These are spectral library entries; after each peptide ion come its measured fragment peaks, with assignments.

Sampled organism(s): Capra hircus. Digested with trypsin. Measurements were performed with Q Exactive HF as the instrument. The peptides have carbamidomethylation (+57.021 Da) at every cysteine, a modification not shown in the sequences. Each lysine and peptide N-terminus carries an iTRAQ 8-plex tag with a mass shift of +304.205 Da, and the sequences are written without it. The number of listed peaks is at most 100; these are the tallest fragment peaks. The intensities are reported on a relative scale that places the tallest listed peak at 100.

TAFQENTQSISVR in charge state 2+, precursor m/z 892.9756
101.07 11 imm(Q)
103.09 8
127.09 24
138.06 8
139.09 8
141.09 19
143.08 7
143.11 6
145.10 13
147.11 24
149.12 7
155.08 16
157.10 12
158.09 11 y1-NH3
159.10 18
163.11 11
169.10 8
171.04 6
171.08 18
171.09 6
171.12 6
175.12 56 y1
183.15 11
187.11 8
201.18 38
203.18 32
205.19 16
216.10 7
219.19 19
221.20 16
226.12 12
227.43 13
230.11 6
231.12 6
259.11 9
268.13 11
269.16 6
274.19 8 y2
276.14 9
300.12 6
305.21 11
311.17 8
323.22 5
327.13 8
333.17 9
339.17 5
344.20 6 y3-NH3
361.22 12 y3
362.23 30
388.25 43
405.27 6
406.26 28 b1
436.27 6
437.27 8
438.16 6
449.29 6 a2
459.28 12 b2-H2O
474.30 12 y4
475.32 7
477.29 31 b2
536.29 6
548.77 6
561.33 15 y5
596.37 9 a3
624.36 17 b3
633.38 14
651.41 6
689.40 11 y6
707.42 11
708.42 14
726.39 7
752.42 16 b4
783.41 6
790.44 10 y7
870.43 7
881.46 10 b5
887.46 11 y8-NH3
900.53 7
904.48 35 y8
967.48 8
995.49 7
1015.51 8 y9-H2O
1024.52 7
1033.53 25 y9
1125.59 5
1126.57 7
1144.53 7
1161.59 25 y10
1291.62 6 y11-NH3
1308.66 37 y11
1311.61 8
1379.69 47 y12
1436.71 23
1462.72 9
1480.74 100
1620.81 9
1624.84 5
1638.84 13
1642.86 14
1644.85 6
Reliability: secure, 99%

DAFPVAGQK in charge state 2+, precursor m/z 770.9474
101.07 4 imm(Q)
103.09 1
129.07 2 internal AG
129.10 2
139.09 6
141.09 10
141.10 5
143.11 6
145.10 11
147.11 17
149.12 6
157.10 4
159.10 6
163.11 5
165.12 3
169.13 9
171.08 2
186.09 2 internal GQ
188.11 3
188.15 2
190.15 2
197.13 7
201.18 33
203.18 26
205.19 14
219.19 17
221.19 14
223.20 7
227.41 2
233.13 2
240.13 1
245.13 2 internal FP
257.12 2 internal AGQ
258.15 2
268.17 6 internal PVA
283.14 1
305.21 11 intact tag
322.24 8
325.19 2
332.19 2
342.16 3
342.21 4
344.16 3
348.25 1
368.20 4
392.16 2
399.18 2
401.19 3
403.23 2
419.24 4
420.24 100 b1
451.31 20 y1
451.39 1
453.25 5
454.23 1
463.28 15 a2
470.21 1
472.23 3
489.25 2
490.28 3
491.27 63 b2
561.35 1
562.35 3
579.37 2 y2
581.34 1
592.34 5
599.35 9
609.35 1
610.35 37 a3
618.35 2
620.33 5 b3-H2O
636.39 14 y3
637.34 2
638.34 65 b3
648.38 1
668.36 1
683.36 1
685.36 2
707.43 16 y4
735.39 8 b4
746.43 2
761.46 2
806.48 7
816.46 2
817.46 2
834.46 12 b5
903.55 28 y6
905.50 6 b6
962.52 4 b7
979.55 2
1050.63 4 y7
1062.58 1 a8
1090.58 4 b8
1107.57 1
1121.66 3
1219.67 2
1236.69 12
1376.79 2
1380.78 2
1394.78 2
Reliability: secure, 99%

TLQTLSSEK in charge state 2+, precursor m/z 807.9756
101.07 8 imm(Q)
103.09 5
130.09 4
139.09 15
141.09 24
141.10 19
143.11 13
145.10 30
147.11 48
149.12 14
157.10 7
159.10 18
163.11 13
165.12 11
187.14 5
188.11 6
190.15 7
201.18 100
203.18 80
205.19 30
212.10 5
219.19 43
221.19 38
223.20 17
230.11 4
242.15 6
249.14 4
251.14 6
271.16 4
273.16 7
299.15 5
301.16 4
305.21 23
322.23 4
325.19 5
342.16 6
343.20 8
344.17 9
362.22 32
365.72 4
378.26 6 a1
388.24 63
406.26 72 b1
413.19 4
447.32 5
451.31 53 y1
473.34 7
475.31 7
489.28 7
491.35 15 a2
501.33 21 b2-H2O
510.25 4
518.35 5
519.34 44 b2
534.23 5
536.37 13
580.36 13 y2
619.40 13 a3
629.39 10 b3-H2O
647.40 66 b3
667.39 28 y3
686.43 4
704.43 14
712.43 4
720.45 9 a4
730.44 34 b4-H2O
748.45 39 b4
754.42 37 y4
798.97 4 prec-H2O++
817.51 5
833.54 9 a5
843.52 12 b5-H2O
861.53 26 b5
867.51 17 y5
905.51 5
930.55 12 b6-H2O
948.55 12 b6
968.55 20 y6
999.57 5
1006.54 4
1017.59 10 b7-H2O
1035.58 5 b7
1078.61 5 y7-H2O
1079.58 8 y7-NH3
1096.61 11 y7
1136.62 4
1146.64 5 b8-H2O
1164.63 9 b8
1182.67 7
1209.70 12 y8
1292.72 12
1310.74 53
1311.77 6
1394.75 6
1396.76 8
1450.84 7
1454.83 7
1468.83 6
1472.84 6
1474.86 5
Reliability: secure, 99%